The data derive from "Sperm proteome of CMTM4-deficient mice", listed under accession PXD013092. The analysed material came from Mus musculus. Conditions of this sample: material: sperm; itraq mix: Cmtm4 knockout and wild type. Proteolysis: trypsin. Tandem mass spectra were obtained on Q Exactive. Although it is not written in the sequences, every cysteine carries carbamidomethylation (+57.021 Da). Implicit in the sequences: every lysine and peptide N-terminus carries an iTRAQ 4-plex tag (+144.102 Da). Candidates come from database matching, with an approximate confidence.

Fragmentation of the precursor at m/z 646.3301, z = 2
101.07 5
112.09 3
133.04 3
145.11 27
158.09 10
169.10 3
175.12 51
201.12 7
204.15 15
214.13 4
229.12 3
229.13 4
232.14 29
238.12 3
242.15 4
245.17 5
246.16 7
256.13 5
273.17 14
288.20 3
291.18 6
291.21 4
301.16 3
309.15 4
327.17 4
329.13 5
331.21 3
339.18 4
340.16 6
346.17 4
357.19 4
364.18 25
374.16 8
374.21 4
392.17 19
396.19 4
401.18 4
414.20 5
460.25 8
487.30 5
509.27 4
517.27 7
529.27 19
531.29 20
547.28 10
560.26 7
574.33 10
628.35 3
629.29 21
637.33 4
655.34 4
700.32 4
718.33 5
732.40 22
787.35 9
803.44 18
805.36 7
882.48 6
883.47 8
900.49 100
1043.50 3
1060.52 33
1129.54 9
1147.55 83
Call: SCPASASLQAR
Est. probability: 99%
Lower-ranked matches: none close
Modifications: only the fixed ones | Precursor error: -1.2 ppm | Explained intensity: 69% | Bonds covered: 9 of 10 | From protein: IQ domain-containing protein N (Iqcn, A0A1D5RMD1) | Protein positions: 709-719 | Organism: Mus musculus | Measured neutral mass: 1290.646 Da | Order taken from the database: S5-A6
Ions assigned: immonium Q (101.07), immonium R-NH3 (112.09), immonium C(cam) (133.04), whole tag (145.11), y1-NH3 (158.09), int(PA) (169.10), y1 (175.12), int(SL) (201.12), a1 (204.15), y2-NH3 (229.13), b1 (232.14), int(PAS-H2O) (238.12), int(LQ) (242.15), y2 (246.16), int(PAS) (256.13), int(PASA) (327.17), int(CPA) (329.13), y3-NH3 (357.19), a2 (364.18), b2-H2O (374.16), y3 (374.21), b2 (392.17), int(PASAS) (414.20), y4 (487.30), b4 (560.26), y5 (574.33), y6-NH3 (628.35), b5-H2O (629.29), p-H2O^2 (637.33), b6-H2O (700.32), b6 (718.33), y7 (732.40), b7-H2O (787.35), y8 (803.44), b7 (805.36), y9-H2O (882.48), y9-NH3 (883.47), y9 (900.49), y10-NH3 (1043.50), y10 (1060.52)